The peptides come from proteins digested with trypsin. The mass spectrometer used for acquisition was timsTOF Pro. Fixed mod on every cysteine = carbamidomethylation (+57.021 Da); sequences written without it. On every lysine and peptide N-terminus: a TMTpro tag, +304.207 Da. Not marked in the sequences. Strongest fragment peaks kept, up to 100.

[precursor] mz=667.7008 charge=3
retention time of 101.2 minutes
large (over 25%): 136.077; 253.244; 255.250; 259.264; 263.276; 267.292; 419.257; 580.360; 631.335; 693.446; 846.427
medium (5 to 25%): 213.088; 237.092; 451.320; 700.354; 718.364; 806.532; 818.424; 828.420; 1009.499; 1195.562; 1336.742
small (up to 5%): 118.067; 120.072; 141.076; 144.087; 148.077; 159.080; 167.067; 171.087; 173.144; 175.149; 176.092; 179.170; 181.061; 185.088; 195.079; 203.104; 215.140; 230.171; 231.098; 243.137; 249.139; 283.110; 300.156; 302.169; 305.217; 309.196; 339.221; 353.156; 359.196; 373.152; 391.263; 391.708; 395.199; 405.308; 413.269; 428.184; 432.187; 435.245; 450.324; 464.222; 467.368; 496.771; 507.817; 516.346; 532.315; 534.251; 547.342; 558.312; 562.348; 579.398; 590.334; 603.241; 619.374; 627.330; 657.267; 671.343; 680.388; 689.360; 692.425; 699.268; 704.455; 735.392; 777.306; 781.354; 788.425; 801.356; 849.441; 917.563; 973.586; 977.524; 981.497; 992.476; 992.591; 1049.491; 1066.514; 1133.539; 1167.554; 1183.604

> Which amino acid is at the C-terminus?
K = lysine.

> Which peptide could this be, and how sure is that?
NPDSQYGELIEK [0.99]

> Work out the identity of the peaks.
| m/z | ion |
|---|---|
| 136.077 | imm(Y) |
| 300.156 | int(GEL) |
| 391.263 | a1 |
| 419.257 | b1 |
| 451.320 | y1 |
| 562.348 | y2-H2O |
| 580.360 | y2 |
| 631.335 | b3 |
| 693.446 | y3 |
| 700.354 | b4-H2O |
| 718.364 | b4 |
| 806.532 | y4 |
| 828.420 | b5-H2O |
| 846.427 | b5 |
| 917.563 | y5-H2O |
| 981.497 | a6 |
| 992.476 | b6-NH3 |
| 992.591 | y6 |
| 1009.499 | b6 |
| 1049.491 | b7-NH3 |
| 1066.514 | b7 |
| 1167.554 | a8 |
| 1195.562 | b8 |

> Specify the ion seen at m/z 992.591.
The signal at m/z 992.591 corresponds to y6, namely the last 6 residues (GELIEK), charge 1+.

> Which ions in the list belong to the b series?
b1, b3, b4, b5, b6, b7 and b8.